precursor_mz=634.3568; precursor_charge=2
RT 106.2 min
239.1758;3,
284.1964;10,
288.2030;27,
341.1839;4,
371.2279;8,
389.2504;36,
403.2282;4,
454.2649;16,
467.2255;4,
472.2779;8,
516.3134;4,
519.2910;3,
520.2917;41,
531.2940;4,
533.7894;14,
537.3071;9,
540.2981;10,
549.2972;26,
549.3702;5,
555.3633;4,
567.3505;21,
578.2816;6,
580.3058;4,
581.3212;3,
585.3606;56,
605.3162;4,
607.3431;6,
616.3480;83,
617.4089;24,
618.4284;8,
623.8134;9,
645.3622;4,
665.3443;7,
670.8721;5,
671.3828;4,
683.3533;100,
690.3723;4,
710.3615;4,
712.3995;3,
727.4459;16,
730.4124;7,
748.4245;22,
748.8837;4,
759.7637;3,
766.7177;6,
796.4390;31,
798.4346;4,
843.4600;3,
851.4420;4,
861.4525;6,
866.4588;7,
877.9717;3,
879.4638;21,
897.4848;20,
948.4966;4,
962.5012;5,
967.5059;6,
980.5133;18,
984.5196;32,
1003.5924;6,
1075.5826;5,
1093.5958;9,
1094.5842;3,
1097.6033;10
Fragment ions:
288.2030 → y2 +LR
389.2504 → y3 +T
520.2917 → y4 +M
683.3533 → y5 +Y
796.4390 → y6 +L
897.4848 → y7 +T
984.5196 → y8 +S
1097.6033 → y9 +L
284.1964 → b3 +GIL
371.2279 → b4 +S
472.2779 → b5 +T
585.3606 → b6 +L
748.4245 → b7 +Y
879.4638 → b8 +M
980.5133 → b9 +T
1093.5958 → b10 +L
665.3443 → y5-H2O
540.2981 → y9-H2O 2+
454.2649 → b5-H2O
567.3505 → b6-H2O
730.4124 → b7-H2O
861.4525 → b8-H2O
962.5012 → b9-H2O
1075.5826 → b10-H2O
ID: GILSTLYMTLR [confident]
Elemental formula: C57H98N14O16S; Calculated monoisotopic mass: 1266.7006 Da; Mass error: -1.2 ppm; Share of listed intensity explained: 61%; Backbone bonds with an ion: 9 of 10; Observed mass: 1266.699 Da

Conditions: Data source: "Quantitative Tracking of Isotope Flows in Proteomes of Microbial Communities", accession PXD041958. Sample details: organism: acid mine drainage microbial community; material: biofilm; time: time point 0; setting: laboratory bioreactor, 40 °C, aerobic. Digestion was done with trypsin. Acquisition: CID on LTQ Orbitrap Velos.